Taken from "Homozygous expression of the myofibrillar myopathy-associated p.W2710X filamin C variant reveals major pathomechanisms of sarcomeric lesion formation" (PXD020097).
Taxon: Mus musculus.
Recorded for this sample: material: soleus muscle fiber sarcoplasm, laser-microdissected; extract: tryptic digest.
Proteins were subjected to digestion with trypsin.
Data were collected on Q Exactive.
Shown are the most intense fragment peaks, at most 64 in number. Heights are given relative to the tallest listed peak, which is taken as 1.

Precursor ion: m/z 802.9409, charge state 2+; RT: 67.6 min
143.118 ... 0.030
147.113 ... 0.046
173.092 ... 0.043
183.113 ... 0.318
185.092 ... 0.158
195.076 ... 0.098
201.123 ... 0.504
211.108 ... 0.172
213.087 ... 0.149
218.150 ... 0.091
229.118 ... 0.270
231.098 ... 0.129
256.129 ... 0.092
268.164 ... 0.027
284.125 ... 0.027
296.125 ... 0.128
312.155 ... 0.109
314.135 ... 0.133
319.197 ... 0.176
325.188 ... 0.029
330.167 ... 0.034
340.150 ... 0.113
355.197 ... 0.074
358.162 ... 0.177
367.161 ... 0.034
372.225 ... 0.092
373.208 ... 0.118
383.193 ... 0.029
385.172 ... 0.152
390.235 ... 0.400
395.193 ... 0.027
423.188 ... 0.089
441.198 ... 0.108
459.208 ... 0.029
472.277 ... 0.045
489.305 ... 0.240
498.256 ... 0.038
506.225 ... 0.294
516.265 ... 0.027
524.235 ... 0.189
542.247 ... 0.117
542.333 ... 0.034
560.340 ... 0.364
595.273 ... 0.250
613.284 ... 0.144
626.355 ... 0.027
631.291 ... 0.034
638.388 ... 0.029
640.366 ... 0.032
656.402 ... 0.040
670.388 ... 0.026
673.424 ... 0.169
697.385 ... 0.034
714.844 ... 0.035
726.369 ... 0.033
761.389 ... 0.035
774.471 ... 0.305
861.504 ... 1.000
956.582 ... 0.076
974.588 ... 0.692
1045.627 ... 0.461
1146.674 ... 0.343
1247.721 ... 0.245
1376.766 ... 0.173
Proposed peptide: EVETTALSTIAVATAK, secure
Mods: none
Monoisotopic mass: 1603.8669 Da
Precursor error: +0.2 ppm
Intensity explained: 74%
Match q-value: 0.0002
Taxon: Mus musculus
Precursor neutral mass: 1603.867 Da
Labelled peaks:
147.11  y1
173.09  int TA
201.12  a2
211.11  b2-H2O
213.09  int ET-H2O
218.15  y2
229.12  b2
231.10  int ET
319.20  y3
330.17  a3
340.15  b3-H2O
358.16  b3
372.23  y4-H2O
373.21  y4-NH3
390.24  y4
441.20  b4-H2O
459.21  b4
472.28  y5-NH3
489.31  y5
542.25  b5-H2O
542.33  y6-H2O
560.34  y6
613.28  b6-H2O
631.29  b6
656.40  y7-NH3
673.42  y7
726.37  b7-H2O
774.47  y8
861.50  y9
956.58  y10-H2O
974.59  y10
1045.63  y11
1146.67  y12
1247.72  y13
1376.77  y14